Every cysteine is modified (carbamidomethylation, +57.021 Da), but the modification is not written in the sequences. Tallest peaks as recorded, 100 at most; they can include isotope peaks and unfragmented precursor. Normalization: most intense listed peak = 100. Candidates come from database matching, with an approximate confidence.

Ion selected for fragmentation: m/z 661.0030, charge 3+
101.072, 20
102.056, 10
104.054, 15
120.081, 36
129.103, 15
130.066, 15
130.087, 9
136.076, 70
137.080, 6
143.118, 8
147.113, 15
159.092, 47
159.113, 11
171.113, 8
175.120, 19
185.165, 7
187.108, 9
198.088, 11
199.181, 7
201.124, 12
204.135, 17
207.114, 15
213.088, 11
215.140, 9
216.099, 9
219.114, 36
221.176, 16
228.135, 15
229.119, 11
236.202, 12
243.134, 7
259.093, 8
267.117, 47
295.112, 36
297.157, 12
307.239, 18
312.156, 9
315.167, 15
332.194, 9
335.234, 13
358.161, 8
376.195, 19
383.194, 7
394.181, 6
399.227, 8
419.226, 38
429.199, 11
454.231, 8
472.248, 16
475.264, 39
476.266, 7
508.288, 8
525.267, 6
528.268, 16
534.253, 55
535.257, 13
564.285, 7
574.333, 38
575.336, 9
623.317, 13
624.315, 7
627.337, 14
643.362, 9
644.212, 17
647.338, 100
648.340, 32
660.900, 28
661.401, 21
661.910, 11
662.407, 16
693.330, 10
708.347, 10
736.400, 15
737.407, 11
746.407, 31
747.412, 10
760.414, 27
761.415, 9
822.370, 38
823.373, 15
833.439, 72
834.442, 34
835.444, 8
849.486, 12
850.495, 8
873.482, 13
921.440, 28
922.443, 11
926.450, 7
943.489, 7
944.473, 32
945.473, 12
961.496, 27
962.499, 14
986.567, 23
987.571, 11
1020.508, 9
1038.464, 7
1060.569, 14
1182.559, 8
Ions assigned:
  101.072 immonium Q
  102.056 immonium E
  104.054 immonium M
  129.103 y1-H2O
  130.087 y1-NH3
  136.076 immonium Y
  137.080 immonium Y M+1
  143.118 int. GL-CO
  147.113 y1
  171.113 int. GL
  187.108 y2-NH3
  198.088 int. QS-H2O
  201.124 int. EV-CO
  204.135 y2
  215.140 int. LE-CO
  216.099 int. QS
  228.135 int. VQ
  229.119 int. EV
  243.134 int. LE
  259.093 int. EE
  267.117 a2
  295.112 b2
  315.167 y3-NH3
  332.194 y3
  358.161 int. EEV
  394.181 b3
  399.227 int. VGLE
  419.226 y4
  429.199 int. GLEE
  472.248 y9-H2O^2
  534.253 y5
  535.257 y5 M+1
  564.285 b5
  647.338 y6
  648.340 y6 M+1
  693.330 b6
  746.407 y7
  747.412 y7 M+1
  822.370 b7
  823.373 b7 M+1
  833.439 y8
  834.442 y8 M+1
  835.444 y8 M+2
  921.440 b8
  922.443 b8 M+1
  943.489 y9-H2O
  944.473 y9-NH3
  945.473 y9-NH3 M+1
  961.496 y9
  962.499 y9 M+1
  1020.508 b9
  1060.569 y10
Peptide call: YMVGLEEVVQSVIDSQGK
Reliability: high, 99%
PTMs: none | Formula: C86H141N21O30S | Theoretical neutral mass: 1979.9874 Da | Error: -0.1 ppm | Matched intensity: 59% | Source protein: Transcriptional repressor p66-beta (GATAD2B, Q8WXI9) | Position in protein: 390-407 | Species: Homo sapiens

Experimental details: Species of origin: Homo sapiens. Experimental condition: material: bladder tissue; method: LC-MS/MS, Q Exactive HF. Fragmentation was done with HCD.